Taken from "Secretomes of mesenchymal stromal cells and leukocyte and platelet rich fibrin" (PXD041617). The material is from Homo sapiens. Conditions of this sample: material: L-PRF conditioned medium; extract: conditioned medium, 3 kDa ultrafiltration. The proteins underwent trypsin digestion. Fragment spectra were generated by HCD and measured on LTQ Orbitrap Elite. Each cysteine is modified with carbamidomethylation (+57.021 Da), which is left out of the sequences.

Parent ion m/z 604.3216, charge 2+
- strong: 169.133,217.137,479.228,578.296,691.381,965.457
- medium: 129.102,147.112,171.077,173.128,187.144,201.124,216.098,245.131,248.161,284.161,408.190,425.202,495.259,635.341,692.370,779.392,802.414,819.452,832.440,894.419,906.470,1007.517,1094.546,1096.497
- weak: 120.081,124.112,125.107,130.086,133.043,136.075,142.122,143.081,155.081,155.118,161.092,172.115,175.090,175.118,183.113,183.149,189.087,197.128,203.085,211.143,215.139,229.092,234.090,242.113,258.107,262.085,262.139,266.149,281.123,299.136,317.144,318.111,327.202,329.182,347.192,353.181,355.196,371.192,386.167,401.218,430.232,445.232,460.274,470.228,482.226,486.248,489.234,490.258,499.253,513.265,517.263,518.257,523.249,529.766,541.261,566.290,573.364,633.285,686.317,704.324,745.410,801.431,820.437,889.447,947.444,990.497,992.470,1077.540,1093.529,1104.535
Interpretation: LSTSQLVACTK (almost certain, 99%)
Chemical formula: C50H90N14O18S | Theoretical neutral mass: 1206.6278 Da | Precursor error: +0.7 ppm | Matched intensity: 37% | Backbone bonds with an ion: 9 of 10 | Precursor neutral mass: 1206.629 Da | Specificity: one end was not made by the enzyme
What each peak is: 147.112 is y1, 248.161 is y2, 408.190 is y3, 479.228 is y4, 578.296 is y5, 691.381 is y6, 906.470 is y8, 1007.517 is y9, 1094.546 is y10, 201.124 is b2, 517.263 is b5, 129.102 is y1-H2O, 130.086 is y1-NH3, 801.431 is y7-H2O, 802.414 is y7-NH3, 401.218 is y7-H2O(2+), 889.447 is y8-NH3, 990.497 is y9-NH3, 495.259 is y9-H2O(2+), 183.113 is b2-H2O, 284.161 is b3-H2O, 371.192 is b4-H2O, 499.253 is b5-H2O, 173.128 is a2, 299.136 is internal TSQ-H2O, 317.144 is internal TSQ, 329.182 is internal SQL, 430.232 is internal TSQL, 133.043 is imm(C(cam))